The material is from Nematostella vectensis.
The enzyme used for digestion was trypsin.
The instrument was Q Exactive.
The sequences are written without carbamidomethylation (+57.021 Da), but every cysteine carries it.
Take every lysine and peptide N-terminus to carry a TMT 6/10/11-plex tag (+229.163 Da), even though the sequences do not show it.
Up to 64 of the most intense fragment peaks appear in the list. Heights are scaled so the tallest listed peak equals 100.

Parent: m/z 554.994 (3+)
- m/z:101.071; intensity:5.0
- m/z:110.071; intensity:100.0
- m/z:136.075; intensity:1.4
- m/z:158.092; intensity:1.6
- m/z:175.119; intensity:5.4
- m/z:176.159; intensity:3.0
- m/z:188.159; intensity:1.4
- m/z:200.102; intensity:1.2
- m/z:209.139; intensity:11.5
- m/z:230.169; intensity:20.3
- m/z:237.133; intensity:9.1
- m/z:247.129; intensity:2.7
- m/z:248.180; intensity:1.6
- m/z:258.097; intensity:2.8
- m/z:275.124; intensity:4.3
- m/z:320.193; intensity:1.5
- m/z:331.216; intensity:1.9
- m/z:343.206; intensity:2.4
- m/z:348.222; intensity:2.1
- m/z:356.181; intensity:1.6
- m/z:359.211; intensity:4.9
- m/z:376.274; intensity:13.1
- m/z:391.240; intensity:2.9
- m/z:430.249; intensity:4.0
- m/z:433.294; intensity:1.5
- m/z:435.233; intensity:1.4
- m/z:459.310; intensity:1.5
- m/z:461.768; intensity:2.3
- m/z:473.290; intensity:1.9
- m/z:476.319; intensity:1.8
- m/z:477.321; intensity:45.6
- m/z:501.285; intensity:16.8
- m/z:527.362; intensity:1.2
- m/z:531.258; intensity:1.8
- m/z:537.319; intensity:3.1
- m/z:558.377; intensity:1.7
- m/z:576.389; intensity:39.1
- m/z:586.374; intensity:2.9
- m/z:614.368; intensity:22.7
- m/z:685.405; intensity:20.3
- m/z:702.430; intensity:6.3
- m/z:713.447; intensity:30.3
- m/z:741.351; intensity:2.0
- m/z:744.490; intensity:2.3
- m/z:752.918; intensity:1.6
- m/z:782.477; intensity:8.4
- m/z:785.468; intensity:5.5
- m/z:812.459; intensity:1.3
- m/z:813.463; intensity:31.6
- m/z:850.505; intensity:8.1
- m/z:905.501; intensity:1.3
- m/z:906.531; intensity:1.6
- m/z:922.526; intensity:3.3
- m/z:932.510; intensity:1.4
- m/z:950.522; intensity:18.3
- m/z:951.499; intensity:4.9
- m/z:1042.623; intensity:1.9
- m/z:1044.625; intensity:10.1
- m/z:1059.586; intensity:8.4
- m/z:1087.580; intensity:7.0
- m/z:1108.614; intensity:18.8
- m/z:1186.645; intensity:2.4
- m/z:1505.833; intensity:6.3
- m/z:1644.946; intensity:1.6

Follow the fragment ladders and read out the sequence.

Given a precursor m/z of 554.994 and a charge of 3+, the neutral mass equals 1661.960 Da.

With water plus a proton (19.018) as the starting point, the y ladder from the C-terminus reads:
y1 376.274: +357.256 = K(+229.16)
y2 477.321: +101.047 = T
y3 576.389: +99.068 = V
y4 713.447: +137.058 = H
y5 850.505: +137.058 = H
Subtracting the last y ion from MH+: 812.46 = a gap that this step does not resolve

Here is the b series, read from the N-terminus and starting from a proton (1.007):
b1 359.211: +358.204 = E with the terminal +229.16
b2 430.249: +71.038 = A
b3 501.285: +71.036 = A
b4 614.368: +113.083 = L/I
b5 685.405: +71.037 = A
b6 813.463: +128.058 = Q
b7 950.522: +137.059 = H
b8 1087.580: +137.058 = H
b9 1186.645: +99.065 = V
From the last b ion to the whole peptide (MH+ - H2O): 458.31 = a gap that fits K(+229.16) + T (order open)

Matched peptide: EAAIAQHHVTK. Calculated mass: 1661.962 Da. These steps cannot tell L from I.

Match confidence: very high
Explained peaks: {"y1": 376.274, "y2": 477.321, "y3": 576.389, "y4": 713.447, "y5": 850.505, "b1": 359.211, "b2": 430.249, "b3": 501.285, "b4": 614.368, "b5": 685.405, "b6": 813.463, "b7": 950.522, "b8": 1087.580, "b9": 1186.645, "y2-H2O": 459.310, "y3-H2O": 558.377, "y4-H2O^2": 348.222, "b7-H2O": 932.510, "a1": 331.216, "a3": 473.290, "a4": 586.374, "a6": 785.468, "a7": 922.526, "a8": 1059.586, "int AQ": 200.102, "int HV-CO": 209.139, "int HV": 237.133, "int HH-CO": 247.129, "int HH": 275.124, "immonium Q": 101.071, "immonium H": 110.071, "cleaved tag": 230.169}